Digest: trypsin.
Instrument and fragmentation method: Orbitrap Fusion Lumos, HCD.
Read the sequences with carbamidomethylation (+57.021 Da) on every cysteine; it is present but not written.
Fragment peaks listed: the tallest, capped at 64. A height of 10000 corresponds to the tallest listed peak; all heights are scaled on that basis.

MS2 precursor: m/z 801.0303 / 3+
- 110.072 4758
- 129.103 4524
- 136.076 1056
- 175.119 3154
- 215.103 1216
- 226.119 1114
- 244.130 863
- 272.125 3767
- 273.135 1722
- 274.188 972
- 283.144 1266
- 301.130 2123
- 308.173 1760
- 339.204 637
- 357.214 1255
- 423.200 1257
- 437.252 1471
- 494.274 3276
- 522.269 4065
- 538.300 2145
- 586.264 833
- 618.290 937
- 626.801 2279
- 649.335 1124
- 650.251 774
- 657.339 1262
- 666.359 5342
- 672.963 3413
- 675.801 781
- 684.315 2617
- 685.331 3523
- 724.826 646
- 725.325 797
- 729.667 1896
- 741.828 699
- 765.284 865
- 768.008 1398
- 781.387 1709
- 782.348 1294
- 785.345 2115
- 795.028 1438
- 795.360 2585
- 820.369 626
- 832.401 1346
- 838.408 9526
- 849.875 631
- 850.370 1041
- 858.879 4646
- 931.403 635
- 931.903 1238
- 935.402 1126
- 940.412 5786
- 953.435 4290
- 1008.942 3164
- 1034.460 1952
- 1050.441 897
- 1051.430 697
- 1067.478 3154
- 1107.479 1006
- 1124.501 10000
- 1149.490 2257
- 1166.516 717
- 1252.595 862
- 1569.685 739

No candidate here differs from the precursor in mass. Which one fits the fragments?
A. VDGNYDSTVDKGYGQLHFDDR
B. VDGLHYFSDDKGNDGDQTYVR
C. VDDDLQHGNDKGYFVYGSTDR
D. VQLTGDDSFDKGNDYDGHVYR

Final answer: B, VDGLHYFSDDKGNDGDQTYVR. Matching b and y ions: 3 for A, 28 for B, 2 for C and 2 for D.

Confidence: very strong
Ion assignments: y10 (1124.501), y7 (838.408), y16^2+ (940.412), y5 (666.359), H immonium (110.072), y15^2+ (858.879), y8 (953.435), b5 (522.269), b3 (272.125), b6 (685.331), a5 (494.274), y17^2+ (1008.942), y1 (175.119), y9 (1067.478), y12^2+ (684.315), p-NH3^3+ (795.360), y11^2+ (626.801), b10 (1149.490), y4 (538.300), internal HY (301.130), y14^2+ (785.345), b9 (1034.460), y19^3+ (729.667), internal GLH (308.173), internal HY-CO (273.135), y6 (781.387), y3 (437.252), p-H2O^3+ (795.028), y20^3+ (768.008), b7 (832.401), b14^2+ (782.348), a6 (657.339), internal DGLH (423.200), y16-NH3^2+ (931.903), b2 (215.103), y5-NH3 (649.335), Y immonium (136.076), y15-NH3^2+ (850.370), y10-NH3 (1107.479), y2 (274.188), y11-NH3^2+ (618.290), a3 (244.130), y11 (1252.595), b13^2+ 13C (725.325), y12-NH3^2+ (675.801), y14 (1569.685), y13^2+ (741.828), b13^2+ (724.826), y16-H2O^2+ (931.403), y15-H2O^2+ (849.875)